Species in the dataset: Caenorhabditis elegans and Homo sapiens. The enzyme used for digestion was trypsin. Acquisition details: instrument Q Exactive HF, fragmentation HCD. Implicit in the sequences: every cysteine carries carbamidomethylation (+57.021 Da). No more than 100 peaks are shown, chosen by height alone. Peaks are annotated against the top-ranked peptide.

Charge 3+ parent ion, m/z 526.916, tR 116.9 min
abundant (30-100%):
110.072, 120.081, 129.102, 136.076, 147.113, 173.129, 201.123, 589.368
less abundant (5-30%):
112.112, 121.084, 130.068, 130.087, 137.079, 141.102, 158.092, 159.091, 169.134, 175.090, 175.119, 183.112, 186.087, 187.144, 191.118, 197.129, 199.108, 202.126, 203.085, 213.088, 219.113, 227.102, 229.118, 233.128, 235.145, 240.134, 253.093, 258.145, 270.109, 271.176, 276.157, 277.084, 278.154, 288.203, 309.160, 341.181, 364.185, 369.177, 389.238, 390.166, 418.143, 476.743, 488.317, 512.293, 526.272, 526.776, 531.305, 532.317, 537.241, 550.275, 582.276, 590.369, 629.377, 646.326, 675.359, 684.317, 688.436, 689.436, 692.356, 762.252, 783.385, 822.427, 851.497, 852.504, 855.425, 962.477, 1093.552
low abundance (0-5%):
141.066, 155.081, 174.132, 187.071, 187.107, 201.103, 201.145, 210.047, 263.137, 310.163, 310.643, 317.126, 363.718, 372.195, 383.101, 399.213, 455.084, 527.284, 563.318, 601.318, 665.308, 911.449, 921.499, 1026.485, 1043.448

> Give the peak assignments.
m/z 147.11: y1
m/z 276.16: y2
m/z 389.24: y3
m/z 665.31: y5
m/z 911.45: y7
m/z 1026.49: y8
m/z 582.28: y9 2+
m/z 203.09: b2
m/z 317.13: b3
m/z 129.10: y1-H2O
m/z 130.09: y1-NH3
m/z 258.15: y2-H2O
m/z 130.07: y2-NH3 2+
m/z 601.32: y5-CH4SO
m/z 962.48: y8-CH4SO
m/z 550.28: y9-CH4SO 2+
m/z 1043.45: b9-H2O
m/z 175.09: a2
m/z 110.07: immonium H
m/z 120.08: immonium F
m/z 121.08: immonium F isotope

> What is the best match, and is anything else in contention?
MANVHDFVM[Oxidation]ELEK
P(correct): 0.99
Runners-up: none

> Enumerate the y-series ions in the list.
y1, y2, y3, y5, y7, y8 and y9.

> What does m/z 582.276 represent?
For m/z 582.276, the assignment is y9 2+: the last 9 residues (HDFVMELEK), charge 2+.

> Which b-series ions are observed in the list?
b2 and b3.